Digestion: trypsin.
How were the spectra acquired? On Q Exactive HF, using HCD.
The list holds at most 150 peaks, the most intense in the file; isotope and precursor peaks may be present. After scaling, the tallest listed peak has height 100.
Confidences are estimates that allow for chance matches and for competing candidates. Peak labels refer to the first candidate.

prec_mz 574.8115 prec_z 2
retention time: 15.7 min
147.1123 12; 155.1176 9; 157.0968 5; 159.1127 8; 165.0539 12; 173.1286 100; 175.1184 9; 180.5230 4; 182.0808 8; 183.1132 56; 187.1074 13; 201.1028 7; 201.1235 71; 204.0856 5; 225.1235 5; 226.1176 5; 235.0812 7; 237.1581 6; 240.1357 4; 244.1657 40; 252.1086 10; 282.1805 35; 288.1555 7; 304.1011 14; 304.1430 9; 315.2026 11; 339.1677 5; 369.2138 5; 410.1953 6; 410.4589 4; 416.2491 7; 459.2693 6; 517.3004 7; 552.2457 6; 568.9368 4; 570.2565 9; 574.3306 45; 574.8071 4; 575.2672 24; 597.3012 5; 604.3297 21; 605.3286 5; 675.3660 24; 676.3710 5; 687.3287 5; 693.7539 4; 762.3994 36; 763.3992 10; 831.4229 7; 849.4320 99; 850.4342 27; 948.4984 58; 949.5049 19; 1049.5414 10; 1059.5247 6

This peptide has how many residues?
11 amino acid residues.

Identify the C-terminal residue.
K = lysine.

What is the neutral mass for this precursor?
Multiplying (m/z − 1.00728) by 2 gives a neutral mass of 1147.608 Da.

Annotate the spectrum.
y1 +K (147.1123), y2 +P (244.1657), y5 +SVS (517.3004), y9 (948.4984), y10 +T (1049.5414), b2 +VT (201.1235), b3 +S (288.1555), b2-H2O (183.1132), a2 (173.1286), SV-CO internal (159.1127), SV internal (187.1074), KSV internal (315.2026), y9 iso1 (949.5049)

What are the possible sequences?
1. VTSSEKSVSPK: 0.98